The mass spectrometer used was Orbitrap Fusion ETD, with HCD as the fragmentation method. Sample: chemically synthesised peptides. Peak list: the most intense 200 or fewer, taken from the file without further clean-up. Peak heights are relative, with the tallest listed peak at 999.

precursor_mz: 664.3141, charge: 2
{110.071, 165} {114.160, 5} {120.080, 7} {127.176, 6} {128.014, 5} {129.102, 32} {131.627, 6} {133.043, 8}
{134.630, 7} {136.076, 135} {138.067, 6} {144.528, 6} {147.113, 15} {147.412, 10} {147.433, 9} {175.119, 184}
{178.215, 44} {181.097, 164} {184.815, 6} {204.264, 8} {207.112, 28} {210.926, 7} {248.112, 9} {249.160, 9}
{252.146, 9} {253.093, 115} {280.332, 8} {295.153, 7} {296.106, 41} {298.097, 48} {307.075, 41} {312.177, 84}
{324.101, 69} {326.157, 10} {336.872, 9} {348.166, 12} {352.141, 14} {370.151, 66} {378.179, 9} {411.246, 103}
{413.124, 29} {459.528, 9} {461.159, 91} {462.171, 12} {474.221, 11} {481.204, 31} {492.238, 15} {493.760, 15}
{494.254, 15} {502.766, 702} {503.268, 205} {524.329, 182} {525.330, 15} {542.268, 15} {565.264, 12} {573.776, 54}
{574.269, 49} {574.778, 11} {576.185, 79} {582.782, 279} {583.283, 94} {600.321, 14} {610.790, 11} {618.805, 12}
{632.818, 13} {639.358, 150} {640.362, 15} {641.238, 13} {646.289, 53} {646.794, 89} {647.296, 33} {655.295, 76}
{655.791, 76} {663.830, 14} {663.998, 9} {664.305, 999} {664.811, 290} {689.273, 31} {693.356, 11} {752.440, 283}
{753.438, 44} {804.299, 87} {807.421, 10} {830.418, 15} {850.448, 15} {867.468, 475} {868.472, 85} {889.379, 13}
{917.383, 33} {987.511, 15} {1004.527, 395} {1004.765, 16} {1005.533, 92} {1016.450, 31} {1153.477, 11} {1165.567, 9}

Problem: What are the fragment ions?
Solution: 175.119 y1 +R | 312.177 y2 +H | 411.246 y3 +V | 524.329 y4 +I | 639.358 y5 +D | 752.440 y6 +L | 867.468 y7 +D | 1004.527 y8 +H | 502.766 y8(2+) | 582.782 y9(2+) +C[+57.0215] | 324.101 b2 +YC[+57.0215] | 461.159 b3 +H | 576.185 b4 +D | 689.273 b5 +L | 804.299 b6 +D | 917.383 b7 +I | 1016.450 b8 +V | 295.153 y2-NH3 | 850.448 y7-NH3 | 493.760 y8-H2O(2+) | 494.254 y8-NH3(2+) | 573.776 y9-H2O(2+) | 574.269 y9-NH3(2+) | 296.106 a2 | 889.379 a7 | 664.305 precursor(2+) | 253.093 HD internal | 298.097 C[+57.0215]H internal | 413.124 C[+57.0215]HD internal | 481.204 HDLD internal | 110.071 immonium H | 133.043 immonium C(cam) | 136.076 immonium Y | 503.268 y8(2+) M+1 | 525.330 y4 M+1 | 574.778 y9-NH3(2+) M+1 | 583.283 y9(2+) M+1 | 640.362 y5 M+1 | 664.811 precursor(2+) M+1 | 753.438 y6 M+1 | 868.472 y7 M+1 | 1005.533 y8 M+1

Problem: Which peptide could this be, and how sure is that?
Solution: YC[+57.0215]HDLDIVHR - 0.99